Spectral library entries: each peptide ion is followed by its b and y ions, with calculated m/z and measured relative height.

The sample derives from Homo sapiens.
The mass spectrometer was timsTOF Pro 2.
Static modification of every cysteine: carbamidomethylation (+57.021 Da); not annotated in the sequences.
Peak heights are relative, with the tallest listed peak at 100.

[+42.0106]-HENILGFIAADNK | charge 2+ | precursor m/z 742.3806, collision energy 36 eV
309.1194, 57 = b2
536.2463, 21 = b4
706.3519, 47 = b6
778.4094, 100 = y7
853.4203, 16 = b7
948.5149, 49 = y9
1037.5415, 22 = b9
1061.5990, 10 = y10
1175.6418, 12 = y11

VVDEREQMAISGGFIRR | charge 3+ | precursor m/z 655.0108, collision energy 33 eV
324.7007, 79 = y5^2
396.7274, 67 = y7^2
529.7504, 96 = b9^2
586.2924, 65 = b10^2
618.3375, 47 = y11^2
648.3940, 42 = y5
682.8588, 55 = y12^2
686.8299, 23 = b13^2
705.4155, 59 = y6
728.3574, 9 = b6
760.9094, 44 = y13^2
792.4475, 100 = y7
816.9061, 83 = b15^2
825.4307, 39 = y14^2
856.4159, 12 = b7
894.9567, 38 = b16^2
905.5316, 62 = y8
932.4783, 73 = y16^2
976.5687, 40 = y9
1058.4935, 40 = b9

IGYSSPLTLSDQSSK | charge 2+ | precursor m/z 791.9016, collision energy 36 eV
234.1448, 17 = y2
321.1768, 10 = y3
334.1761, 12 = b3
421.2082, 17 = b4
449.2354, 20 = y4
508.2402, 44 = b5
564.2624, 30 = y5
605.2930, 15 = b6
651.2944, 45 = y6
718.3770, 12 = b7
764.3785, 38 = y7
819.4247, 22 = b8
865.4261, 34 = y8
932.5088, 29 = b9
978.5102, 10 = y9
1019.5408, 11 = b10
1075.5630, 100 = y10
1162.5950, 9 = y11
1249.6271, 38 = y12
1262.6263, 9 = b12
1349.6583, 3 = b13
1412.6903, 8 = y13
1436.6903, 10 = b14
1469.7118, 9 = y14

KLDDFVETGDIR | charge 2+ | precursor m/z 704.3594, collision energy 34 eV
242.1863, 16 = b2
288.2030, 49 = y2
357.2133, 26 = b3
403.2299, 9 = y3
460.2514, 16 = y4
472.2402, 15 = b4
561.2991, 25 = y5
619.3086, 30 = b5
690.3417, 100 = y6
718.3770, 28 = b6
789.4101, 61 = y7
847.4196, 14 = b7
936.4785, 30 = y8
948.4673, 6 = b8
1005.4888, 11 = b9
1051.5055, 29 = y9
1120.5157, 36 = b10
1166.5323, 34 = y10
1233.5997, 7 = b11
1279.6165, 4 = y11

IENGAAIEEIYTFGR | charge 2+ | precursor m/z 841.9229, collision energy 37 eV
243.1339, 71 = b2
379.2088, 63 = y3
480.2565, 83 = y4
485.2354, 13 = b5
556.2725, 63 = b6
643.3198, 67 = y5
669.3566, 56 = b7
798.3992, 35 = b8
885.4465, 17 = y7
927.4418, 31 = b9
1014.4891, 13 = y8
1127.5731, 100 = y9
1198.6102, 68 = y10
1326.6688, 38 = y12

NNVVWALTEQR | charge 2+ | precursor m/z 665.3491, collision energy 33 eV
229.0931, 50 = b2
328.1615, 100 = b3
427.2299, 45 = b4
533.2678, 28 = y4
646.3519, 49 = y5
717.3890, 74 = y6
903.4683, 20 = y7
1002.5367, 35 = y8
1101.6051, 34 = y9

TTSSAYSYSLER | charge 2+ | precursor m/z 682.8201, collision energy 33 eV
304.1616, 21 = y2
377.1667, 38 = b4
417.2456, 27 = y3
448.2038, 31 = b5
504.2776, 41 = y4
611.2672, 24 = b6
667.3409, 49 = y5
698.2991, 22 = b7
754.3730, 100 = y6
917.4363, 73 = y7
988.4734, 36 = y8
1075.5055, 20 = y9
1162.5375, 25 = y10

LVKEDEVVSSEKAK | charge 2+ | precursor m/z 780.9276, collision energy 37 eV
470.2973, 58 = b4
585.3243, 100 = b5
649.3515, 94 = y6
714.3668, 64 = b6
748.4199, 81 = y7
813.4352, 55 = b7
847.4883, 49 = y8
912.5037, 76 = b8
976.5309, 59 = y9
999.5357, 63 = b9
1091.5579, 12 = y10
1220.6005, 51 = y11
1348.6954, 58 = y12